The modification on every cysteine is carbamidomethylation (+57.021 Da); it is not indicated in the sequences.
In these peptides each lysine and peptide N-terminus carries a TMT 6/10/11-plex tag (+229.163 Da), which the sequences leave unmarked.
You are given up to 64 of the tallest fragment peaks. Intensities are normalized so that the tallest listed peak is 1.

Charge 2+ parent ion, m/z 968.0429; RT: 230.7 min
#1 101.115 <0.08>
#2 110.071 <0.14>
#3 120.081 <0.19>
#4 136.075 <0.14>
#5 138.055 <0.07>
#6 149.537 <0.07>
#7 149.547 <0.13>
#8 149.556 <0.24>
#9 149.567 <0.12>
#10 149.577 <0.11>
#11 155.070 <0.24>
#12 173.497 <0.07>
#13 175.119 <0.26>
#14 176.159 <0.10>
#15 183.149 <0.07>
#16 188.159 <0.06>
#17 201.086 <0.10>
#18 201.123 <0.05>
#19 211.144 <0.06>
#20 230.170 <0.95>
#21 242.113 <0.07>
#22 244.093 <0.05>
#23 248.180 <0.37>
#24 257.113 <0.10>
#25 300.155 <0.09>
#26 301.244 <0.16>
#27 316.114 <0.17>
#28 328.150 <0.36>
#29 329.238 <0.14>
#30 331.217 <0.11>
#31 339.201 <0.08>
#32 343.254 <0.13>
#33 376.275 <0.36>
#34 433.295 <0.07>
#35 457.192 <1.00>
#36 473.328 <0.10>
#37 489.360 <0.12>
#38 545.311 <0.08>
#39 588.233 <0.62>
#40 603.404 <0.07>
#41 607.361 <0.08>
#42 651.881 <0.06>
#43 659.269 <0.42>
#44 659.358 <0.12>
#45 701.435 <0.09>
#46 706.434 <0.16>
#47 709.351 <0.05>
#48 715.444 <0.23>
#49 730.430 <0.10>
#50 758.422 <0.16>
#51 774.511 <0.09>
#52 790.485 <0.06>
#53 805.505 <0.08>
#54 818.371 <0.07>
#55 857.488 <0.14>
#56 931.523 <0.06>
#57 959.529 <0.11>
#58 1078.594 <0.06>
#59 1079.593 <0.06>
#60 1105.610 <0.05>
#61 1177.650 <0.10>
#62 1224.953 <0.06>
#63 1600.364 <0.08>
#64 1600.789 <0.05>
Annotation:
175.12	y1
715.44	y6
931.52	y8
1078.59	y9
1177.65	y10
329.24	b1
545.31	b3
659.36	b4
758.42	b5
857.49	b6
1105.61	b8
301.24	a1
730.43	a5
959.53	parent-NH3^2+
120.08	F immonium
230.17	tag ion
1079.59	y9 isotope
Match: VSENVVFTDINSILR - firm, 99%
Mods: only the fixed ones
Error: +1.9 ppm
Backbone bonds with an ion: 9 of 14
Order not fixed by the main ion series: S2-E3, I10-L14

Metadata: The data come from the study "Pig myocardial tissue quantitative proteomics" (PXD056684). Organism: Sus scrofa domesticus. Conditions of this sample: strain: Large White; material: myocardial tissue. Peptides were generated by digestion with trypsin. Mass spectrometer: Orbitrap Fusion. Fragmentation method: HCD.